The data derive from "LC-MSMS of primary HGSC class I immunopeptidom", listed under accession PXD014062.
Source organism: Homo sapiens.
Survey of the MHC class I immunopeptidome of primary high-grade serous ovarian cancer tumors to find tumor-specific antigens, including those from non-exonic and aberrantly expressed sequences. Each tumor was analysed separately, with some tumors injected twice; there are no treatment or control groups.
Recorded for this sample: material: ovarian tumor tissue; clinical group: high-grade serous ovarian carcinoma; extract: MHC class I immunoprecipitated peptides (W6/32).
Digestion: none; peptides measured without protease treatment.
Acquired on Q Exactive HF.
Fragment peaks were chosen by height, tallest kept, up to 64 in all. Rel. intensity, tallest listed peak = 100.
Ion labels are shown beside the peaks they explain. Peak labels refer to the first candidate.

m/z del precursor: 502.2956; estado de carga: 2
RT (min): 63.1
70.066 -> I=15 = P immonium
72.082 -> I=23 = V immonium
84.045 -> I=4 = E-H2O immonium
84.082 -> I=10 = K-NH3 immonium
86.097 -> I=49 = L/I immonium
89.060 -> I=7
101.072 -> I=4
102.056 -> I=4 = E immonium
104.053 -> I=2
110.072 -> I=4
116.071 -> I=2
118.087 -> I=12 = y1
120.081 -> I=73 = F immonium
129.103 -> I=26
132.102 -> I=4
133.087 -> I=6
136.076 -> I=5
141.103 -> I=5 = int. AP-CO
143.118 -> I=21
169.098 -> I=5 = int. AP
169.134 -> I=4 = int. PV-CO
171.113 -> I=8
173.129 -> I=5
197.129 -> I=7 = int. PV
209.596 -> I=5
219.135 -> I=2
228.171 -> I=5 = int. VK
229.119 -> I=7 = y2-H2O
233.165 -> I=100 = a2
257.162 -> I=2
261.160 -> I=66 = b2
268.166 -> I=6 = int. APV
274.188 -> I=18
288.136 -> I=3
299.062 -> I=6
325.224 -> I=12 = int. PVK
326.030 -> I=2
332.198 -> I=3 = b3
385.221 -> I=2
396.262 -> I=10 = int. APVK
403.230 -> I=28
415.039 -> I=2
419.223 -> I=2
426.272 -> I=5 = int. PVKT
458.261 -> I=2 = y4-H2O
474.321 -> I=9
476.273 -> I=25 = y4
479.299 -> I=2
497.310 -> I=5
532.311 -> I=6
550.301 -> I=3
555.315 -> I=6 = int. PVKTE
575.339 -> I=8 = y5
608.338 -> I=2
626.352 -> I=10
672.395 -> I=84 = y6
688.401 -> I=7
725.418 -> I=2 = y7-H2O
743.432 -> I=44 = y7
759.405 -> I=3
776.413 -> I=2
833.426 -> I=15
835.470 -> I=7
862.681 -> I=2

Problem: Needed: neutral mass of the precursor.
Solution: A neutral mass of 1002.577 Da follows from (m/z − 1.00728) × 2.

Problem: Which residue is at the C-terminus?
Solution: V, valine.

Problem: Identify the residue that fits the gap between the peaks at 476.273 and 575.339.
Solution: The residue mass of valine (V) is 99.068, which matches the gap of 99.066.

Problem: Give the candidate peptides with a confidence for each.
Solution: FLAPVKTEV 99%

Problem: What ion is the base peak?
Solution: The ion observed at m/z 233.165 is a2. It represents the first 2 residues (FL), charge 1+, minus CO.